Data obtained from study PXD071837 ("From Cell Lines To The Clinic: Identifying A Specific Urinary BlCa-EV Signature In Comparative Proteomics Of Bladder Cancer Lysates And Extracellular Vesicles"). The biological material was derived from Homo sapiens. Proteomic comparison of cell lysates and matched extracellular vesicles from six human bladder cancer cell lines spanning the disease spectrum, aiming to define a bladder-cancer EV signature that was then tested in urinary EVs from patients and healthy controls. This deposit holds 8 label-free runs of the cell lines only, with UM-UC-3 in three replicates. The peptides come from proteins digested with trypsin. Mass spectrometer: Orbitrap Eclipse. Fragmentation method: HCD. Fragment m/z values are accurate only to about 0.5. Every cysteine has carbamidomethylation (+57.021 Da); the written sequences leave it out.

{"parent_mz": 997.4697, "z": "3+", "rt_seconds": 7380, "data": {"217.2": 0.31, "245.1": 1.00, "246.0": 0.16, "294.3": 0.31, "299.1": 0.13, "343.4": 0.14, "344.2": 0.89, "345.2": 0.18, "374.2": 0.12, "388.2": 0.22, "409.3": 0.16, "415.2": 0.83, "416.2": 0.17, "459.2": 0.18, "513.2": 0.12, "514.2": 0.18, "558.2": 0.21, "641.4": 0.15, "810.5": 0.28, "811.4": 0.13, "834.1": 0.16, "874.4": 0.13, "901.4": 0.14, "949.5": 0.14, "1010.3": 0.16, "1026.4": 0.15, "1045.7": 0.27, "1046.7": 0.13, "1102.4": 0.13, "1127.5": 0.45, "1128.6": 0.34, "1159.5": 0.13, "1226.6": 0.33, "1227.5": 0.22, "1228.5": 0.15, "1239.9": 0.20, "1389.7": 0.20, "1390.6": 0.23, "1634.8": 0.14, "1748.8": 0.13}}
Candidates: {"DEVAVCNLASLALNMYVTSEHTYDFK": "99%"}
Mods: only the fixed ones
Elemental formula: C131H200N32O44S2
Share of listed intensity explained: 72%
Bonds covered: 16 of 25
Protein's organism: Homo sapiens
Stretches of unproven order: D1-E2, C6-N7, S10-A12, N14-M15, S19-E20, H21-Y23, F25-K26
Explained peaks: b2 (245.1), b3 (344.2), b4 (415.2), y9 (1127.5), y9 M+1 (1128.6), y10 (1226.6), a2 (217.2), y2 (294.3), y6 (810.5), y18²⁺ (1045.7), y10 M+1 (1227.5), y11 (1389.7), b5 (514.2), b4 M+1 (416.2), y17²⁺ (1010.3), y3 (409.3), y8 (1026.4), y13 (1634.8), b8 (901.4), b21²⁺ or y20²⁺ (1159.5), y6 M+1 (811.4), y14²⁺ (874.4), y19²⁺ (1102.4)